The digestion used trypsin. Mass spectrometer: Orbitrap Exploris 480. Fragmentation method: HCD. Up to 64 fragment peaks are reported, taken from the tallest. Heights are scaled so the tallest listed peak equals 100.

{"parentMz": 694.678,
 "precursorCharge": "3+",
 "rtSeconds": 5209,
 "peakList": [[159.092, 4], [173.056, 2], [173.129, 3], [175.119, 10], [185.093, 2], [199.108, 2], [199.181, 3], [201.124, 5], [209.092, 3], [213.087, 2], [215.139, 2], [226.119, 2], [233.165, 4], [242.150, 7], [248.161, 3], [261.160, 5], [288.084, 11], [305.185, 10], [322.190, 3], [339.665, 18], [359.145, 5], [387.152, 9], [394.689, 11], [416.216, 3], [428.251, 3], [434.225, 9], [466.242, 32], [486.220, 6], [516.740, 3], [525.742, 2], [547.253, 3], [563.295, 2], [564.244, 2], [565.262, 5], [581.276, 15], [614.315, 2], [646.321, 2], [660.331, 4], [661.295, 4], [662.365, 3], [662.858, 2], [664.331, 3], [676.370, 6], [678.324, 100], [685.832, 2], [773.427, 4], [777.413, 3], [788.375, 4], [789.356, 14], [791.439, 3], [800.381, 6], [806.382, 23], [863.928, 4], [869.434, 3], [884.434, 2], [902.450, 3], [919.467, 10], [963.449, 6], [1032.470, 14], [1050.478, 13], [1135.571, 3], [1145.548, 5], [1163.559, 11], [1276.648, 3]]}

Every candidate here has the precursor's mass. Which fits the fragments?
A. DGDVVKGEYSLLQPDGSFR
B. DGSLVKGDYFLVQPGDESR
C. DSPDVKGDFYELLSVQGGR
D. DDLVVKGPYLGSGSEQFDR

Candidate A.

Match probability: 99%
Identified fragments:
mz,ion
173.056,b2
173.129,internal-SL-CO
175.119,y1
185.093,internal-PD-CO
201.124,internal-SL
213.087,internal-PD
226.119,internal-QP
242.150,internal-LQ
288.084,b3
322.190,y2
339.665,y6(2+)
387.152,b4
394.689,y7-H2O(2+)
466.242,y4
486.220,b5
516.740,b10-H2O(2+)
525.742,b10(2+)
564.244,y5-NH3
614.315,b6
661.295,y6-NH3
678.324,y6
788.375,y7-H2O
789.356,y7-NH3
800.381,b8
806.382,y7
919.467,y8
963.449,b9
1032.470,b10-H2O
1050.478,b10
1135.571,a11
1145.548,b11-H2O
1163.559,b11
1276.648,b12